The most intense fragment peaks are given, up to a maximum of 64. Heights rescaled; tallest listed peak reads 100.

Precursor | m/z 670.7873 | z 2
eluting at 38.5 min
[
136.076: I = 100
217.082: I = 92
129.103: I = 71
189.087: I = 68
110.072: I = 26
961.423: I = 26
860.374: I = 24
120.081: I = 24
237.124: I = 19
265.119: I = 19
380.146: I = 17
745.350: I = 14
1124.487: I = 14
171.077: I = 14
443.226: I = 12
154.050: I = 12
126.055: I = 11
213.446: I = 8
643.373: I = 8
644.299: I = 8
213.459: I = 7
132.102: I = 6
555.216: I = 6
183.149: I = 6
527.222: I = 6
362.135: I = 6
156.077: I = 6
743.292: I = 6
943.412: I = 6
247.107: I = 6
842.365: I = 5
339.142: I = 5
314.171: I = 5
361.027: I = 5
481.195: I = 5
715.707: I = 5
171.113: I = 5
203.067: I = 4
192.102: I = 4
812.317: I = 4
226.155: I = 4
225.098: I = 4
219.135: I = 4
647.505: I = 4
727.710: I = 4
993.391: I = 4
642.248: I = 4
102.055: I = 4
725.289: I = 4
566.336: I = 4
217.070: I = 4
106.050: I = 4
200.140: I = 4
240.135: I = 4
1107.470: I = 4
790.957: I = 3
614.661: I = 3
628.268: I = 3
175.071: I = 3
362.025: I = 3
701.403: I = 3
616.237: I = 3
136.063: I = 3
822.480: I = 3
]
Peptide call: SEYTDTSNHSSL
Match probability: 0.99
Formula: C54H81N15O25
Monoisotopic mass: 1339.5528 Da
Precursor mass error: +5.4 ppm
Intensity explained: 64%
Bond coverage: 8 of 11
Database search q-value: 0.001
Protein match: ARF GTPase-activating protein GIT2 (GIT2, Q14161)
Position in protein: 490-501
Measured neutral mass: 1339.560 Da
Annotated peaks:
102.055,immonium E
110.072,immonium H
132.102,y1
136.076,immonium Y
175.071,int SS
189.087,a2
217.082,b2
219.135,y2
225.098,int HS
237.124,int YT-CO
247.107,int YT-H2O
265.119,int YT
339.142,int SNH
362.135,b3-H2O
380.146,b3
443.226,y4
481.195,b4
644.299,y6
745.350,y7
842.365,y8-H2O
860.374,y8
943.412,y9-H2O
961.423,y9
1107.470,y10-NH3
1124.487,y10

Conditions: Organism of origin: Homo sapiens. The sample: strain: HAP1; material: cultured cells; extract: HLA class I immunopeptides (W6/32 immunoprecipitation). The peptides were analyzed without enzymatic digestion. Instrument: Q Exactive HF (fragmentation by HCD).